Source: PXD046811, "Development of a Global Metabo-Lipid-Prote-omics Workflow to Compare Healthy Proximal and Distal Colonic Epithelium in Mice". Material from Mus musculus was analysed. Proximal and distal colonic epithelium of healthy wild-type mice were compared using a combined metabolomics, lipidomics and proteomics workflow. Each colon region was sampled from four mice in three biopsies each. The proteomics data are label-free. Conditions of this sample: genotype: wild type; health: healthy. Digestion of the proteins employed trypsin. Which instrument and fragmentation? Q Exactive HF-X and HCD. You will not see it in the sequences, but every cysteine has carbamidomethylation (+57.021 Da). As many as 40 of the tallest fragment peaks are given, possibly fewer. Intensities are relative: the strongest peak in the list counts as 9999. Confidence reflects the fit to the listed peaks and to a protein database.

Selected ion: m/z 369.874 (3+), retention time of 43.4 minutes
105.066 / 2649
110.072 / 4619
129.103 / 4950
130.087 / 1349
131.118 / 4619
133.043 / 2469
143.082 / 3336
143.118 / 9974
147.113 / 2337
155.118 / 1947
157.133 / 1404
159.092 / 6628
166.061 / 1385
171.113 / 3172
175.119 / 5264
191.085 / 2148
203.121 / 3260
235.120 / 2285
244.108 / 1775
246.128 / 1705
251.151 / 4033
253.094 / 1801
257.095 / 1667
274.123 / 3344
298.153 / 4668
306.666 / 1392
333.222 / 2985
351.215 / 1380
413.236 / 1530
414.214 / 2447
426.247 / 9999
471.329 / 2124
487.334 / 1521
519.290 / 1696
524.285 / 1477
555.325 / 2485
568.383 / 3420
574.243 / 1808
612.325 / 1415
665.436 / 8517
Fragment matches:
y1 +K	147.113
y1-H2O	129.103
y1-NH3	130.087
Sequences that fit:
1) LSDKVVTSMK (60%)
Neutral mass: 1106.600 Da